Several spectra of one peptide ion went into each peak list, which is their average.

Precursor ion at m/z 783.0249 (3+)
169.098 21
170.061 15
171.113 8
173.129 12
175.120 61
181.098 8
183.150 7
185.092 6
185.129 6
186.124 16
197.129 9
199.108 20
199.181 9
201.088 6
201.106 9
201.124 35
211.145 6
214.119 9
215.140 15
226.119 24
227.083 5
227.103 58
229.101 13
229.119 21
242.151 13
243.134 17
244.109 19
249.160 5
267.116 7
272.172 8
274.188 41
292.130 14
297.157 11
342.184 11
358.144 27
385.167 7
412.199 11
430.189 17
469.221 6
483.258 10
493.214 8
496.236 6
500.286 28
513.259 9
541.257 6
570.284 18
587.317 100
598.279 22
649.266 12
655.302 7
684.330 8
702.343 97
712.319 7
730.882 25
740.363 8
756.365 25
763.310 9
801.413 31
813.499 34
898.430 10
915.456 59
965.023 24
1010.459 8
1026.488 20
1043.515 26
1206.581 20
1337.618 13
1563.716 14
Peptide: WGWPAWPEMYQNVDSPEVR 0.99
Theoretical neutral mass: 2346.0528 Da | Share of listed intensity explained: 71% | Bonds covered: 14 of 18 | Organism: Escherichia coli | Order taken from the database: W1-G2, P4-A5, P7-E8, P16-E17
Fragment assignments:
int(PA): 169.098
y1+: 175.120
int(SP): 185.092
int(NV-CO): 186.124
int(PE-CO): 199.108
int(EV-CO): 201.124
int(NV): 214.119
int(PE): 227.103
int(EV): 229.119
b2+: 244.109
y2+: 274.188
int(YQ): 292.130
int(QNV): 342.184
int(PEM): 358.144
int(GWPA): 412.199
b3+: 430.189
y4-NH3+: 483.258
y4+: 500.286
y9-H2O++: 513.259
int(WPAW): 541.257
y5-NH3+: 570.284
y5+: 587.317
b5+: 598.279
int(PEMYQ): 649.266
y6-H2O+: 684.330
y6+: 702.343
int(PAWPEM): 712.319
int(PEMYQN): 763.310
y7+: 801.413
y8-NH3+: 898.430
y8+: 915.456
b8+: 1010.459
y9-NH3+: 1026.488
y9+: 1043.515
y10+: 1206.581
y11+: 1337.618
y13+: 1563.716

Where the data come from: Biological source: Escherichia coli. Fragmentation method: HCD.